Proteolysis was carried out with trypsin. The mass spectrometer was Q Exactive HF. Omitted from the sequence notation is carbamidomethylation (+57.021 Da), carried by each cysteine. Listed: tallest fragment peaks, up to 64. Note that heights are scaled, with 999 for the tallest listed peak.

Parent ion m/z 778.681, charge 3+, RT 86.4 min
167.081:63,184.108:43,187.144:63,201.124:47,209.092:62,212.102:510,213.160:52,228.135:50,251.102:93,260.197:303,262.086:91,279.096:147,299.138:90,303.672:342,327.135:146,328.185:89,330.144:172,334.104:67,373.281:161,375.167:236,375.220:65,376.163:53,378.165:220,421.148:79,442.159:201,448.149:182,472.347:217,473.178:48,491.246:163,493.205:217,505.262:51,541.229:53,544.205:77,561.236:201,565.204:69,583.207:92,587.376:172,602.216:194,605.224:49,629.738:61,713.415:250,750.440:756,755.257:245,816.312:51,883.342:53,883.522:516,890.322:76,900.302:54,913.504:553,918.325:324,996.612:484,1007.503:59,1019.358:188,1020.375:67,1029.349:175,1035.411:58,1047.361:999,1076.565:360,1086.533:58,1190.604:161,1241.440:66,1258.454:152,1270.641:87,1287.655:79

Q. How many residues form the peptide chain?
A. 20 residues.

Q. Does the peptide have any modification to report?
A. Modified: yes (deamidation on N4).

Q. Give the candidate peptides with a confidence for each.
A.
1. GGSN(+0.98)EHGDYEPNYYYDVLLK [probable, 90%]

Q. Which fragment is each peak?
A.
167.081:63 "?",184.108:43 "internal PN-CO",187.144:63 "y3++",201.124:47 "?",209.092:62 "?",212.102:510 "internal PN",213.160:52 "internal VL",228.135:50 "?",251.102:93 "internal DY-CO",260.197:303 "y2",262.086:91 "?",279.096:147 "internal DY",299.138:90 "internal YY-CO",303.672:342 "?",327.135:146 "internal YY",328.185:89 "internal DVL",330.144:172 "?",334.104:67 "?",373.281:161 "y3",375.167:236 "internal PNY",375.220:65 "?",376.163:53 "?",378.165:220 "internal YDV",421.148:79 "?",442.159:201 "internal YYD",448.149:182 "?",472.347:217 "y4",473.178:48 "internal HGDY",491.246:163 "internal YDVL",493.205:217 "?",505.262:51 "?",541.229:53 "internal YYDV",544.205:77 "?",561.236:201 "?",565.204:69 "b6-H2O",583.207:92 "b6",587.376:172 "y5",602.216:194 "?",605.224:49 "internal YYYD",629.738:61 "b12++",713.415:250 "?",750.440:756 "y6",755.257:245 "b8",816.312:51 "?",883.342:53 "?",883.522:516 "?",890.322:76 "a9",900.302:54 "b9-H2O",913.504:553 "y7",918.325:324 "b9",996.612:484 "?",1007.503:59 "?",1019.358:188 "?",1020.375:67 "?",1029.349:175 "b10-H2O",1035.411:58 "?",1047.361:999 "b10",1076.565:360 "y8",1086.533:58 "?",1190.604:161 "y9",1241.440:66 "b12-NH3",1258.454:152 "b12",1270.641:87 "y10-NH3",1287.655:79 "y10"

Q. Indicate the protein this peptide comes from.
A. Phospho-2-dehydro-3-deoxyheptonate aldolase (aroG, Q8DSF2), residues 225 to 244.

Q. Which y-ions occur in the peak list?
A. y2, y3, y4, y5, y6, y7, y8, y9 and y10.

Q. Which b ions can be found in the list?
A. b6, b8, b9, b10 and b12.

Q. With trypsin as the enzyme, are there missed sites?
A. It has none.